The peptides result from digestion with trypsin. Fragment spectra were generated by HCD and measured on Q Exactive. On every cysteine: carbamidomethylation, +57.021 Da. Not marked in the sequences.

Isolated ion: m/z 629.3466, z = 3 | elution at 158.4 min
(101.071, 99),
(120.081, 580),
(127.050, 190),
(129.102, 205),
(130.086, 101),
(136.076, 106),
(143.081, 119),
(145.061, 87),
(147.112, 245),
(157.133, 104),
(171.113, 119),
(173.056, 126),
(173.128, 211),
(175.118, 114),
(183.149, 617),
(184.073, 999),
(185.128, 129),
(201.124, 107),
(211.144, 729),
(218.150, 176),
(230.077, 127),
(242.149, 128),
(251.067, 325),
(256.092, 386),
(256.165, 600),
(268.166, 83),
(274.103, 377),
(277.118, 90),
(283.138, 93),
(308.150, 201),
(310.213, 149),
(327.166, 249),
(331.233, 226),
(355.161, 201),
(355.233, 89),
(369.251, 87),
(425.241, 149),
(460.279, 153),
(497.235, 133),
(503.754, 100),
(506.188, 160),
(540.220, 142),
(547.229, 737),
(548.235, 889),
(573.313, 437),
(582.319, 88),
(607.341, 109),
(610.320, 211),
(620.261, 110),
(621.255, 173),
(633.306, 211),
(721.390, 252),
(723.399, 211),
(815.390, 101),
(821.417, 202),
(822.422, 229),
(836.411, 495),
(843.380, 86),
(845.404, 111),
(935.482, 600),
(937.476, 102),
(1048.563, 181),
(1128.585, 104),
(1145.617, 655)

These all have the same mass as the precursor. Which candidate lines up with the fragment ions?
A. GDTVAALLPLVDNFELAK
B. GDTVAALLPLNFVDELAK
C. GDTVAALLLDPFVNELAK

Option A: GDTVAALLPLVDNFELAK. Count the b and y ions that match: 13 for A, 10 for B and 8 for C.

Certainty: 0.99
Marked peaks: 120.081 -> imm(F), 129.102 -> y1-H2O, 130.086 -> y1-NH3, 145.061 -> a2, 147.112 -> y1, 173.056 -> b2, 201.124 -> y2-NH3, 218.150 -> y2, 242.149 -> internal-VAA, 256.092 -> b3-H2O, 256.165 -> internal-AAL, 274.103 -> b3, 310.213 -> internal-PLV, 331.233 -> y3, 355.161 -> b4-H2O, 355.233 -> internal-VAAL, 369.251 -> internal-AALL, 425.241 -> internal-PLVD, 460.279 -> y4, 497.235 -> b6-H2O, 506.188 -> internal-DNFE, 573.313 -> y10 2+, 607.341 -> y5, 610.320 -> b7-H2O, 721.390 -> y6, 723.399 -> b8-H2O, 836.411 -> y7, 935.482 -> y8, 1048.563 -> y9, 1128.585 -> y10-NH3, 1145.617 -> y10